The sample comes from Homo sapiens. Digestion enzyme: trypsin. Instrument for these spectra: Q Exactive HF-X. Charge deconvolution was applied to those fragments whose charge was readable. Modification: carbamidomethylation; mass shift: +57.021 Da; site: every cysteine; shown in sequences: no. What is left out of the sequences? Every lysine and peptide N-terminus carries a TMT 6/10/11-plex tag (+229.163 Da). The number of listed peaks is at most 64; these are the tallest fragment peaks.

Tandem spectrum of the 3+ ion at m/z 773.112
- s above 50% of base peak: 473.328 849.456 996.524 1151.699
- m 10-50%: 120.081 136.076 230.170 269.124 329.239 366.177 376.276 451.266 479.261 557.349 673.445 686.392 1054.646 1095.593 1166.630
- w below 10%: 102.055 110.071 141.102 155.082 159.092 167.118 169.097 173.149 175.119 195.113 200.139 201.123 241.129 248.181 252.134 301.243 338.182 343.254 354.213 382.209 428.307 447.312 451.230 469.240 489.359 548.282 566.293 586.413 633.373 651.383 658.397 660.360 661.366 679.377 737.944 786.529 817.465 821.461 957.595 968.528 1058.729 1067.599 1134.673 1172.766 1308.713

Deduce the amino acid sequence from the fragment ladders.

Precursor m/z = 773.112, charge = 3+, neutral mass = 2316.314 Da.

Beginning at water plus a proton (19.018), read the y ions from the C-terminus:
y1 376.276: +357.258 = K(+229.16)
y2 473.328: +97.052 = P
y3 586.413: +113.085 = L/I
y4 673.445: +87.032 = S
y5 786.529: +113.084 = L/I
y7 957.595: +171.066 = perhaps G + N (order unknown)
y8 1054.646: +97.051 = P
y9 1151.699: +97.053 = P
Subtract the last y ion from the whole peptide (MH+): 1165.62 = a gap of unknown composition

b ladder from the N-terminus, baseline proton = 1.007:
b1 329.239: +328.232 = V with the terminal +229.16
b2 428.307: +99.068 = V
b3 557.349: +129.042 = E
b4 686.392: +129.043 = E
b5 849.456: +163.064 = Y
b6 996.524: +147.068 = F
b7 1095.593: +99.069 = V
b8 1166.630: +71.037 = A

Result: VVEEYFVAPP<gap 171.066>LSLPK, incomplete where a mass is shown. Any L could be I.

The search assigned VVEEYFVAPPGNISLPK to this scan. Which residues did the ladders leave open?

Gap 171.066 -> GN (171.064)
Peptide mass: 2316.314 Da (calculated).

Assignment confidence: confident, 99%
Fragment matches: 102.055: immonium E, 120.081: immonium F, 136.076: immonium Y, 141.102: internal-AP-CO, 155.082: internal-PG, 167.118: internal-PP-CO, 169.097: internal-AP, 195.113: internal-PP, 201.123: internal-IS, 230.170: tag ion, 252.134: internal-PPG, 269.124: internal-PGN, 301.243: a1, 329.239: b1, 366.177: internal-PPGN, 376.276: y1, 382.209: internal-PGNI, 428.307: b2, 469.240: internal-PGNIS, 473.328: y2, 479.261: internal-PPGNI, 557.349: b3, 566.293: internal-PPGNIS, 586.413: y3, 658.397: a4, 673.445: y4, 686.392: b4, 786.529: y5, 821.461: a5, 849.456: b5, 957.595: y7, 968.528: a6, 996.524: b6, 1054.646: y8, 1067.599: a7, 1095.593: b7, 1134.673: y9-NH3, 1151.699: y9, 1166.630: b8